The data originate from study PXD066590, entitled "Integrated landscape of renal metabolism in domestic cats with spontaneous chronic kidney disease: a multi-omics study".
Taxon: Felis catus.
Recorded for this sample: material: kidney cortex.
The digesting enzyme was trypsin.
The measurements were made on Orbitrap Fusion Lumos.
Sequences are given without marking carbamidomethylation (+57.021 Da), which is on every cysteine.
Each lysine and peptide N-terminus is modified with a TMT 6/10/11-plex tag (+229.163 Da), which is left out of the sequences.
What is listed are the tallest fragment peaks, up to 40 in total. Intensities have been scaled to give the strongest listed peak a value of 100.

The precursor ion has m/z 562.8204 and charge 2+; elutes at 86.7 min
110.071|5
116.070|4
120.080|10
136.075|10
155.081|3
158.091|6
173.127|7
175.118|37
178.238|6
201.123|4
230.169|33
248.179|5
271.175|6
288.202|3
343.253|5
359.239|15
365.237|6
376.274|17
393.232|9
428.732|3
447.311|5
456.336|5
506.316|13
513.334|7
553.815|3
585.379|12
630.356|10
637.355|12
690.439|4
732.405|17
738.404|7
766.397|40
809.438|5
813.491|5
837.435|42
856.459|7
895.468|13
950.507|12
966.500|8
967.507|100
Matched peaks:
175.118: y1+
288.202: y2+
359.239: y3+
732.405: y6+
393.232: b1+
506.316: b2+
637.355: b3+
766.397: b4+
837.435: b5+
158.091: y1-NH3+
271.175: y2-NH3+
365.237: a1+
738.404: a4+
809.438: a5+
553.815: precursor-H2O++
136.075: imm. Y
230.169: intact tag
Candidate sequences: {"YLMEAIR": 0.99}
Precursor mass error: -0.0 ppm | Explained intensity: 51% | Bond coverage: 6 of 6 | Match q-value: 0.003 | Source protein: 3-hydroxyacyl-CoA dehydrogenase (HADH, A0ABI7YAW0) | Observed mass: 1123.626 Da | Peptide ends: one end was not made by the enzyme